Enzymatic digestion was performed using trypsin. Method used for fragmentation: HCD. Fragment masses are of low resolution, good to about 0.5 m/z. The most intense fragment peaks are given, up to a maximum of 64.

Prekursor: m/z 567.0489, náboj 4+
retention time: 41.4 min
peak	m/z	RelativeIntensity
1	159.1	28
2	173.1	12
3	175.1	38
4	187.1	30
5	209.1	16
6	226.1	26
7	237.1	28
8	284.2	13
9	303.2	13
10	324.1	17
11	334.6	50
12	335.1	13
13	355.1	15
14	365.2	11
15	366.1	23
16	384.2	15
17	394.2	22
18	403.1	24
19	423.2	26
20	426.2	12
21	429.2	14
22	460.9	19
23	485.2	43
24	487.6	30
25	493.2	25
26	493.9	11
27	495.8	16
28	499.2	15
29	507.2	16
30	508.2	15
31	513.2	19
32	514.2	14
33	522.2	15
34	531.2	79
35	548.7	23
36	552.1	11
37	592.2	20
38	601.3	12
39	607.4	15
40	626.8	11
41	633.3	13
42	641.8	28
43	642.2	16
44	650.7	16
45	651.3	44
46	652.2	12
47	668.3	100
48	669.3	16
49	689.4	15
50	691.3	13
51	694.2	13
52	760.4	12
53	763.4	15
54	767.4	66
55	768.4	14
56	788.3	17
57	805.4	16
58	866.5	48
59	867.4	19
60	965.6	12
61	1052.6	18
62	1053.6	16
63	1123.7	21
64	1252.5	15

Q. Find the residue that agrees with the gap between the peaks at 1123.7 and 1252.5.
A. The spacing comes out at 128.8. That corresponds to glutamate (E), residue mass 129.0.

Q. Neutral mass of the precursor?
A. It comes to 2264.166 Da, via (m/z − 1.00728) × 4.

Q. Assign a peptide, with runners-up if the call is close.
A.
1. VSVHVEHPQEASVVVHQVER (prob. 99%)

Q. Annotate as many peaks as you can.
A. 159.1: a2; 175.1: y1; 187.1: b2; 334.6: y5^2; 384.2: y6^2; 403.1: y3; 423.2: b4; 507.2: b9^2; 522.2: b5; 531.2: y4; 607.4: b11^2; 626.8: y11^2; 633.3: b6-H2O; 641.8: b12-H2O^2; 650.7: b12^2; 651.3: b6; 652.2: b6 13C; 668.3: y5; 669.3: y5 13C; 691.3: y12^2 or b13-H2O^2; 760.4: a7; 767.4: y6; 768.4: y6 13C; 788.3: b7; 866.5: y7; 965.6: y8; 1052.6: y9; 1123.7: y10; 1252.5: y11

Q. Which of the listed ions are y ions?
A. y1, y3, y4, y5, y6, y7, y8, y9, y10 and y11.

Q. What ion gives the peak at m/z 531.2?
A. Identity of m/z 531.2: y4 - the last 4 residues (QVER), charge 1+.

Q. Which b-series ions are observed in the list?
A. b2, b4, b5, b6, b7, b9, b11 and b12.

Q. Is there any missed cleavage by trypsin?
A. Count: 0.